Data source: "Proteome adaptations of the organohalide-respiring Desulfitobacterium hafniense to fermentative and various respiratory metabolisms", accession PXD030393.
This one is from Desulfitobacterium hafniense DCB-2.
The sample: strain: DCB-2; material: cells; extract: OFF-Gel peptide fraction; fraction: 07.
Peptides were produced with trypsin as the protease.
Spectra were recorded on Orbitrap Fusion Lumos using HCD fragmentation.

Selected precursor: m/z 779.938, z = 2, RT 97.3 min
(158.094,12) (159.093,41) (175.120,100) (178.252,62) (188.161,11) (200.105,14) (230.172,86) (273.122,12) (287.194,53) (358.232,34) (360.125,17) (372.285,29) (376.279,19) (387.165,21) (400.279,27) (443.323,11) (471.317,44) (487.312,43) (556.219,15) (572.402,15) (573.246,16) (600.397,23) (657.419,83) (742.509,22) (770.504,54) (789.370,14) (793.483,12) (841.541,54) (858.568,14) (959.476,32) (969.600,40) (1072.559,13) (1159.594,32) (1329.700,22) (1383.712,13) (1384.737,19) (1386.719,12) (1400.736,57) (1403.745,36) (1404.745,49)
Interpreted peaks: 175.120 = y1+ +R, 789.370 = y6+, 959.476 = y8+ +GL, 1072.559 = y9+ +L, 1159.594 = y10+ +S, 287.194 = b1+ +[TMT6plex]-G, 400.279 = b2+ +L, 487.312 = b3+ +S, 600.397 = b4+ +L, 657.419 = b5+ +G, 770.504 = b6+ +L, 841.541 = b7+ +A, 969.600 = b8+ +Q, 158.094 = y1-NH3+, 273.122 = y2-NH3+, 387.165 = y3-NH3+, 573.246 = y4-NH3+, 372.285 = a2+, 572.402 = a4+, 742.509 = a6+, 200.105 = int. AQ, 159.093 = imm(W), 230.172 = intact tag
Rank 1: [TMT6plex]-GLSLGLAQWNDR, probability 99%
Mods: a TMT 6/10/11-plex tag on the N-terminus
Molecular formula: C66[13C]4H112N19[15N]O20
Calculated mass: 1557.8466 Da
Explained intensity: 65%
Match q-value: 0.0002
Source protein: Uncharacterized protein (Dhaf_1087, B8FZS3)
Protein positions: 33-44
Taxon: Desulfitobacterium hafniense
Neutral mass: 1557.861 Da
Residues whose order the peaks leave open: W9-D11